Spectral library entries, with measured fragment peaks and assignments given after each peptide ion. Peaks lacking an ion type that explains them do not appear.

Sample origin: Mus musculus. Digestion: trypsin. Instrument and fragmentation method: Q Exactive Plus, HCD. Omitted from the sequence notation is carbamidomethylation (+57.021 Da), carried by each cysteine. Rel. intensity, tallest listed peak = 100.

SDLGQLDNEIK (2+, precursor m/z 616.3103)
• 86.0968;100 (imm. L/I)
• 101.0710;12 (imm. Q)
• 102.0550;8 (imm. E)
• 129.1021;34 (y1-H2O)
• 130.0860;11 (y1-NH3)
• 147.1124;22 (y1)
• 175.0714;9 (a2)
• 203.0659;11 (b2)
• 260.1962;12 (y2)
• 299.1698;6 (internal LGQ)
• 316.1496;6 (b3)
• 359.1196;6 (internal DNE)
• 472.2036;5 (internal LDNE)
• 503.2839;7 (y4)
• 618.3076;13 (y5)
• 731.3922;20 (y6)
• 859.4455;6 (y7)
• 899.4372;7 (y8-NH3)
• 916.4697;32 (y8)
• 1029.5557;5 (y9)
Reliability: secure, 99%

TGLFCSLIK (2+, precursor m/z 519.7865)
• 74.0605;17 (a1)
• 84.0811;11 (imm. K-NH3)
• 86.0968;100 (imm. L/I)
• 120.0808;28 (imm. F)
• 129.1021;10 (y1-H2O)
• 130.0861;8 (y1-NH3)
• 131.0814;7 (a2)
• 147.1125;15 (y1)
• 159.0762;15 (b2)
• 260.1965;6 (y2)
• 272.1605;6 (b3)
• 361.1529;4 (internal CSL)
• 377.1275;3 (internal FCS-H2O)
• 395.1363;3 (internal FCS)
• 460.3123;5 (y4)
• 508.2198;3 (internal LFCS)
• 620.3421;16 (y5)
• 767.4102;25 (y6)
• 880.4938;5 (y7)
• 937.5139;6 (y8)
Reliability: secure, 99%

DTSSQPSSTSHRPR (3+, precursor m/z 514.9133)
• 110.0722;7 (imm. H)
• 147.0772;7 (internal SS-CO)
• 157.0617;7 (internal SS-H2O)
• 175.0726;8 (internal SS)
• 175.1193;8 (y1)
• 189.0875;29 (a2)
• 199.0719;19 (b2-H2O)
• 216.0986;4 (internal SQ)
• 217.0826;14 (b2)
• 272.1719;7 (y2)
• 286.1032;11 (b3-H2O)
• 373.1372;4 (b4-H2O)
• 464.2436;6 (y8(2+))
• 503.7653;6 (y9-H2O(2+))
• 504.2565;14 (y9-NH3(2+))
• 512.7689;100 (y9(2+))
• 568.2866;12 (y10-NH3(2+))
• 576.7958;10 (y10(2+))
• 620.3141;28 (y11(2+))
• 654.8244;5 (y12-H2O(2+))
• 655.3201;9 (y12-NH3(2+))
• 663.8307;54 (y12(2+))
• 910.4453;2 (y8-NH3)
• 1007.5005;6 (y9-NH3)
Reliability: secure, 99%

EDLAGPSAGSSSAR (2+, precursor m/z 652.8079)
• 157.1084;10 (y1-H2O)
• 175.1189;96 (y1)
• 227.0650;12 (b2-H2O)
• 245.0770;36 (b2)
• 246.1564;37 (y2)
• 340.1520;11 (b3-H2O)
• 358.1629;13 (b3)
• 410.2018;11 (y9(2+))
• 564.2739;27 (y6)
• 819.3915;83 (y9)
• 876.4139;100 (y10)
• 947.4638;54 (y11)
• 1042.5188;31 (y12-H2O)
Reliability: secure, 98%

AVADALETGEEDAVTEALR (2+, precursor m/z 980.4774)
• 143.1173;11 (a2)
• 157.1330;10 (internal AL-CO)
• 171.1125;24 (b2)
• 175.1186;21 (y1)
• 185.1282;14 (internal AL)
• 187.0709;10 (internal AD)
• 242.1498;11 (b3)
• 243.1329;5 (internal LE)
• 258.1078;28 (internal ADA)
• 286.1395;4 (internal VAD)
• 288.2021;5 (y2)
• 300.1560;4 (internal DAL)
• 314.1706;8 (internal ALE)
• 357.1768;14 (b4)
• 359.2399;18 (y3)
• 371.1914;13 (internal ADAL)
• 400.2184;11 (a5)
• 428.2145;21 (b5)
• 488.2824;9 (y4)
• 541.2955;10 (b6)
• 589.3297;30 (y5)
• 688.3938;11 (y6)
• 759.4362;31 (y7)
• 874.4636;16 (y8)
• 1003.5024;31 (y9)
• 1132.5469;22 (y10)
• 1189.5676;91 (y11)
• 1272.5941;9 (y12-H2O)
• 1290.6149;100 (y12)
• 1401.6454;21 (y13-H2O)
• 1419.6550;73 (y13)
• 1532.7505;37 (y14)
• 1603.7797;9 (y15)
• 1718.8148;4 (y16)
Reliability: secure, 99%

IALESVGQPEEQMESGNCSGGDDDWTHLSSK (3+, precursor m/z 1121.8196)
• 243.1328;30 (internal LE)
• 259.0922;12 (internal EE)
• 298.2108;28 (b3)
• 314.1711;11 (internal ALE)
• 321.1749;44 (y3)
• 330.1652;24 (internal LES)
• 356.1420;21 (internal PEE)
• 401.2039;8 (internal ALES)
• 434.2616;14 (y4)
• 484.2018;29 (internal QPEE)
• 571.3188;36 (y5)
• 613.3580;9 (b6)
• 615.2435;12 (internal PEEQM)
• 672.3665;31 (y6)
• 744.2830;26 (internal PEEQME)
• 798.4308;11 (b8)
• 858.4512;46 (y7)
• 973.4753;20 (y8)
• 1088.4874;24 (y9)
• 1260.5577;13 (y11)
• 1274.4905;9 (y23-H2O(2+))
• 1274.9926;35 (y23-NH3(2+))
• 1283.5133;100 (y23(2+))
• 1317.5752;31 (y12)
• 1376.0439;41 (y25(2+))
• 1404.6095;33 (y13)
• 1524.6625;50 (b14-NH3)
• 1564.6112;11 (y14)
• 1735.7067;26 (y16)
• 1822.7206;48 (y17)
• 1951.7412;13 (y18)
Reliability: secure, 99%